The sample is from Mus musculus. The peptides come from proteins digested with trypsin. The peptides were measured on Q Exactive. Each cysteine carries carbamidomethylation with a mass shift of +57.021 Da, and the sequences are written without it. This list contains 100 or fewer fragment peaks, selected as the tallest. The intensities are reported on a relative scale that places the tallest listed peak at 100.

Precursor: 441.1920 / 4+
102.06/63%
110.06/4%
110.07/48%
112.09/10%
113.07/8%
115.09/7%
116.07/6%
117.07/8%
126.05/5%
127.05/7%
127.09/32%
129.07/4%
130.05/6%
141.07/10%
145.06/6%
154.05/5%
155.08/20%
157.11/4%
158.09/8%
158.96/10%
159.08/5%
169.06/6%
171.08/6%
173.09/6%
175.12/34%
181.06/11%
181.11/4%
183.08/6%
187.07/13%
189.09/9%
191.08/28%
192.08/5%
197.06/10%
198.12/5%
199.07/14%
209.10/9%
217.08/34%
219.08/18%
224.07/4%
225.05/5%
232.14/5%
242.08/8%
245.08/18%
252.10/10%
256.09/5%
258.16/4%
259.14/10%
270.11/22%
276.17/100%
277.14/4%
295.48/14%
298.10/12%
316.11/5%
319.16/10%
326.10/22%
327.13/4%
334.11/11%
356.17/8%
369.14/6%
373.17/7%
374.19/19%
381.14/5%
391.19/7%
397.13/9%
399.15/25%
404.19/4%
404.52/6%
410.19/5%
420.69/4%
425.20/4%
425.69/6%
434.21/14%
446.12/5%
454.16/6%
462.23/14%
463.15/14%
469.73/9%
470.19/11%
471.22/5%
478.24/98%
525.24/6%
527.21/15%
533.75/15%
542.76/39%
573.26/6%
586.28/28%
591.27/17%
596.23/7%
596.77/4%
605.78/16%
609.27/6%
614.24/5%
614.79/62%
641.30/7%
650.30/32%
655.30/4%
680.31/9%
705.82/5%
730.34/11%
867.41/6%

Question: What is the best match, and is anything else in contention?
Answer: M[Oxidation]ADEAGSEAHREGETR
Confidence: 0.99

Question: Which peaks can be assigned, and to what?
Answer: y2 = 276.17, y8(2+) = 478.24, Imm-E = 102.06, y11(2+) = 614.79, Imm-H = 110.07, y9(2+) = 542.76, int SE = 217.08, y1 = 175.12, y12(2+) = 650.30, y10(2+) = 586.28, a2 = 191.08, b4-CH4SO = 399.15, b3-CH4SO = 270.11, b2-CH4SO = 155.08, y6(2+) = 374.19, int DE = 245.08, b2 = 219.08, y5 = 591.27, y11-H2O(2+) = 605.78, b6-CH4SO = 527.21, y9-H2O(2+) = 533.75, y4 = 462.23, y7(3+) = 295.48, b4 = 463.15, y7-NH3(2+) = 434.21, int SE-H2O = 199.07, int AD = 187.07, int ADE-H2O = 298.10, y6-NH3 = 730.34, b3 = 334.11, b5-CH4SO = 470.19, Imm-R-NH3 = 112.09, y8(3+) = 319.16, y2-NH3 = 259.14, int AH = 209.10, y8-NH3(2+) = 469.73, int SE-CO = 189.09, y1-NH3 = 158.09, int GS-CO = 117.07, int GS-H2O = 127.05, y12-H2O(2+) = 641.30, y10(3+) = 391.19, y5-H2O = 573.26, int GS = 145.06, y7-NH3 = 867.41, y11(3+) = 410.19, int ADE = 316.11, b7-CH4SO = 614.24, y13-H2O(2+) = 705.82, int AD-CO = 159.08, int AH-CO = 181.11, y1-H2O = 157.11, int AG = 129.07, y2-H2O = 258.16

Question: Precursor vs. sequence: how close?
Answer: Compared with the calculated m/z (441.1919), the error amounts to +0.3 ppm.

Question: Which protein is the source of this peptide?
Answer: Fibrinogen alpha chain (Fga, E9PV24), residues 525 to 540.